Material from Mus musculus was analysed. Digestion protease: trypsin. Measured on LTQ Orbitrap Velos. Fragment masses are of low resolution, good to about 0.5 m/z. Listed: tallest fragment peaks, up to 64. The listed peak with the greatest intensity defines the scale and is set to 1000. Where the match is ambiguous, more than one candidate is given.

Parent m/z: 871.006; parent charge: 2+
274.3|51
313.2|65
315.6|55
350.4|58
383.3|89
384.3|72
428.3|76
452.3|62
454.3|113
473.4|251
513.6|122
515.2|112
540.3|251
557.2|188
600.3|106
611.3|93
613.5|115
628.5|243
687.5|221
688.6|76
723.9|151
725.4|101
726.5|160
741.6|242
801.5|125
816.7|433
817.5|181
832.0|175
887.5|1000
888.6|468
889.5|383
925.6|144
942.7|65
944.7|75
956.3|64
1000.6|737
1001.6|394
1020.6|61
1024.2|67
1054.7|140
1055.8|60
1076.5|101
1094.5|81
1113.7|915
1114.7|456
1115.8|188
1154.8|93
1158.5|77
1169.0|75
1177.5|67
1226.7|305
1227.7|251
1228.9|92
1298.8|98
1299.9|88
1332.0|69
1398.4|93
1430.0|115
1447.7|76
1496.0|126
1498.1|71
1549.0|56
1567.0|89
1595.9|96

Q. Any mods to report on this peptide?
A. None to report.

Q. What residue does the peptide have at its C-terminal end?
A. R (arginine).

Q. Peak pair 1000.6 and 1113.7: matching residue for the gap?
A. For a gap of 113.1, the match is leucine or isoleucine (L/I), with residue mass 113.1.

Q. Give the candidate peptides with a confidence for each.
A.
#1 LAQMAILLAEVDKVAR (prob. 99%)

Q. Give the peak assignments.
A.
473.4 y4
687.5 y6
816.7 y7
887.5 y8
1000.6 y9
1113.7 y10
1226.7 y11
313.2 b3
515.2 b5
628.5 b6
741.6 b7
925.6 b9
1054.7 b10
1496.0 b14
1567.0 b15
611.3 b6-NH3
1549.0 b15-H2O
688.6 y6 iso1
888.6 y8 iso1
1001.6 y9 iso1
1055.8 b10 iso1
1114.7 y10 iso1
1227.7 y11 iso1